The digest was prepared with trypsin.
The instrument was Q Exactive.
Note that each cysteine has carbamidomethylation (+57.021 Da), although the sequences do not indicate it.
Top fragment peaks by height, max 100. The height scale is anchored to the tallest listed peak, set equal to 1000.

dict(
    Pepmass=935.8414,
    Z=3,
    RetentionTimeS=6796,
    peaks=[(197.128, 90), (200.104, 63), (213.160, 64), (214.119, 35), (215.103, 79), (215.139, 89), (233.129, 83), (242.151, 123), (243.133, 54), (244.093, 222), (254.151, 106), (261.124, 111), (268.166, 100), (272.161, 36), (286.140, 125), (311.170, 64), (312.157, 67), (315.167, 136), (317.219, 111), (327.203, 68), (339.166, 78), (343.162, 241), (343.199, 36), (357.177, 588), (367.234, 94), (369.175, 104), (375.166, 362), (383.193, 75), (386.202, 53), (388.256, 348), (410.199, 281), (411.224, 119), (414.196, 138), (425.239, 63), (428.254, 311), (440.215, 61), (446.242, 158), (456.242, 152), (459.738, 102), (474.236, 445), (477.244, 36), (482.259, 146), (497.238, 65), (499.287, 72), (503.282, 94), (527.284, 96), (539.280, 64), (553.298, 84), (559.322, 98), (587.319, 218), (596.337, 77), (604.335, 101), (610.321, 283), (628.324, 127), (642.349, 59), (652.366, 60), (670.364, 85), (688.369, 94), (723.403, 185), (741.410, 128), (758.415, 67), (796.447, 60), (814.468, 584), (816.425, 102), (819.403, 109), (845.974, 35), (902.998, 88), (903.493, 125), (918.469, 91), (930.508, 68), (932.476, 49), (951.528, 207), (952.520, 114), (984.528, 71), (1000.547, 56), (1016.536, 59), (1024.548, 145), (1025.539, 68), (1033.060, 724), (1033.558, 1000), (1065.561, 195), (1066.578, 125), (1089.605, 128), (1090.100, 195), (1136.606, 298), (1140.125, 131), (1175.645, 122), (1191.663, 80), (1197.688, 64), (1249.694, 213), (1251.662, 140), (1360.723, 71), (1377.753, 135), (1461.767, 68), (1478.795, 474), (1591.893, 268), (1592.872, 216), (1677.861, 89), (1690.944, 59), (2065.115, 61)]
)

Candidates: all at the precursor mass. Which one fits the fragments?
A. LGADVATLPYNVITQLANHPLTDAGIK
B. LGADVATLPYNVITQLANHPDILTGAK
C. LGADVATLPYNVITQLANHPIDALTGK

The answer is LGADVATLPYNVITQLANHPLTDAGIK, option A.

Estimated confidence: 99%
Interpreted peaks: 197.128 [int(TL-H2O)], 213.160 [int(VI)], 214.119 [int(NV)], 215.103 [int(DV)], 215.139 [int(TL)], 233.129 [int(PY-CO)], 242.151 [b3], 244.093 [int(GAD)], 254.151 [int(VAT-H2O)], 261.124 [int(PY)], 272.161 [int(VAT)], 286.140 [int(ADV)], 317.219 [y3], 327.203 [int(NVI)], 339.166 [b4-H2O], 343.162 [int(GADV)], 343.199 [int(ITQ)], 357.177 [b4], 375.166 [int(PYN)], 388.256 [y4], 428.254 [a5], 456.242 [b5], 474.236 [int(PYNV)], 499.287 [a6], 503.282 [y5], 527.284 [b6], 587.319 [int(PYNVI)], 604.335 [y6], 610.321 [b7-H2O], 628.324 [b7], 688.369 [int(PYNVIT)], 723.403 [b8-H2O], 741.410 [b8], 796.447 [y15++], 814.468 [y8], 845.974 [y16++], 902.998 [y17++], 903.493 [y17++ isotope], 951.528 [y9], 984.528 [y18++], 1024.548 [y19-NH3++], 1033.060 [y19++], 1033.558 [y19++ isotope], 1065.561 [y10], 1089.605 [y20++], 1090.100 [y20++ isotope], 1136.606 [y11], 1140.125 [y21++], 1175.645 [y22++], 1249.694 [y12], 1360.723 [y13-NH3], 1377.753 [y13], 1461.767 [y14-NH3], 1478.795 [y14], 1591.893 [y15], 1690.944 [y16], 2065.115 [y19]